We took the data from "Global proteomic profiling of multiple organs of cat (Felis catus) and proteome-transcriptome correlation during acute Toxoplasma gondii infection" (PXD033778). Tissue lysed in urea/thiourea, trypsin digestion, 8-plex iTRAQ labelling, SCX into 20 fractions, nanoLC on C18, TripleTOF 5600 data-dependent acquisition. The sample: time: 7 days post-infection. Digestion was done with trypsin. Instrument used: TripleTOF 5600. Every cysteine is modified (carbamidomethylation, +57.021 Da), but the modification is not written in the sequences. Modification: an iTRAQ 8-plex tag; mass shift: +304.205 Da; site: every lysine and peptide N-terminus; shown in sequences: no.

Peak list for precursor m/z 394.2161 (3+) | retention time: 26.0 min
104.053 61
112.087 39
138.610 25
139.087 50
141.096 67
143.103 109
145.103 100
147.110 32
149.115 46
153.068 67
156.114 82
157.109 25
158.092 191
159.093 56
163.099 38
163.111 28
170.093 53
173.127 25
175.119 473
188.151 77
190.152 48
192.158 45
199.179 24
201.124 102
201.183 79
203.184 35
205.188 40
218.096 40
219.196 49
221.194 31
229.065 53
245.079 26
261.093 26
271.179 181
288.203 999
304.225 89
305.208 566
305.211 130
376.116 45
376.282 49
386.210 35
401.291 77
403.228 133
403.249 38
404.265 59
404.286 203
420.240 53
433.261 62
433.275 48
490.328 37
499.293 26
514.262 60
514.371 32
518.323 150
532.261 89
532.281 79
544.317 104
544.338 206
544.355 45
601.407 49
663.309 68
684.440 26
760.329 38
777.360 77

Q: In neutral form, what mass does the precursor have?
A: 1179.626 Da, found by subtracting 1.00728 from the m/z and multiplying the difference by 3.

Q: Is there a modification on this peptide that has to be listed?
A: None to report.

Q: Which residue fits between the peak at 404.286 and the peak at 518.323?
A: With a residue mass of 114.043, asparagine (N) matches the gap of 114.037.

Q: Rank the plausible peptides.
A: {"VNMEDLR": "99%"}

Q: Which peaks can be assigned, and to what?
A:
| m/z | ion |
|---|---|
| 104.053 | immonium M |
| 112.087 | immonium R-NH3 |
| 157.109 | y1-H2O |
| 158.092 | y1-NH3 |
| 159.093 | y1-NH3 iso1 |
| 175.119 | y1 |
| 245.079 | int. ED |
| 271.179 | y2-NH3 |
| 288.203 | y2 |
| 305.211 | intact tag |
| 376.116 | int. MED |
| 376.282 | a1 |
| 386.210 | y3-NH3 |
| 403.228 | y3 |
| 404.286 | b1 |
| 490.328 | a2 |
| 514.262 | y4-H2O |
| 518.323 | b2 |
| 532.281 | y4 |
| 663.309 | y5 |
| 760.329 | y6-NH3 |
| 777.360 | y6 |

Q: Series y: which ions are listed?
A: y1, y2, y3, y4, y5 and y6.